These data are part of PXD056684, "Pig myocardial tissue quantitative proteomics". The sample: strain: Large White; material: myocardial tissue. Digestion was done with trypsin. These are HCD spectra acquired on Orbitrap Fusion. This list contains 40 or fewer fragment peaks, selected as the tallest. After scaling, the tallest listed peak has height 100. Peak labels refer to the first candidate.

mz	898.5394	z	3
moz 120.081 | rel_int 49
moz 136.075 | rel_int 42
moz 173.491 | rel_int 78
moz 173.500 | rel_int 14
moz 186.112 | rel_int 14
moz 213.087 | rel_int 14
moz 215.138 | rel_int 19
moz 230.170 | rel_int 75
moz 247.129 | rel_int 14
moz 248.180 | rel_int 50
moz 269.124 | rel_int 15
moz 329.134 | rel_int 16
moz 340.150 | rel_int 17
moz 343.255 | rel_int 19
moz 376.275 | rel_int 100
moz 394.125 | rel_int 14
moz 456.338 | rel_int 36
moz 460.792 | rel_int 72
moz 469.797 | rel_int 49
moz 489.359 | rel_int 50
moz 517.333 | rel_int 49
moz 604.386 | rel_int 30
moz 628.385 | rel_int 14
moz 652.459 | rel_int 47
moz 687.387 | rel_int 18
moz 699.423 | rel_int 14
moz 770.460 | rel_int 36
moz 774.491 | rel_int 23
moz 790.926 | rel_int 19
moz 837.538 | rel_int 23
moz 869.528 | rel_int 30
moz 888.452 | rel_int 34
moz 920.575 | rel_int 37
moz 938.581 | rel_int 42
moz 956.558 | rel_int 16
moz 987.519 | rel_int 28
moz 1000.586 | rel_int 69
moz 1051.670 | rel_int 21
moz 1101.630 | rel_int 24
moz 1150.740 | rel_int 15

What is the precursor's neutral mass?
Multiplying (m/z − 1.00728) by 3 gives a neutral mass of 2692.596 Da.

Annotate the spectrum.
y1 +K(+229.16) 376.275, y2 +I 489.359, y3 +D 604.386, y5 +GI 774.491, y7 +PE 1000.586, y8 +T 1101.630, b1 +(+229.16)-L 343.255, b2 +L 456.338, b4 +PV 652.459, b6 +GQ 837.538, b7 +T 938.581, b8 +I 1051.670, b9 +V 1150.740, b7-H2O 920.575, int TI 215.138, tag ion 230.170

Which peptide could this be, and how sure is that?
(+229.16)-LLPVGQTIVVTIETPEGIDIK(+229.16) (99%)

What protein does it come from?
Complement C3 (C3, P01025), residues 155 to 175; number of other genes with the same peptide: 2.

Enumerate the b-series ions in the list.
b1, b2, b4, b6, b7, b8 and b9.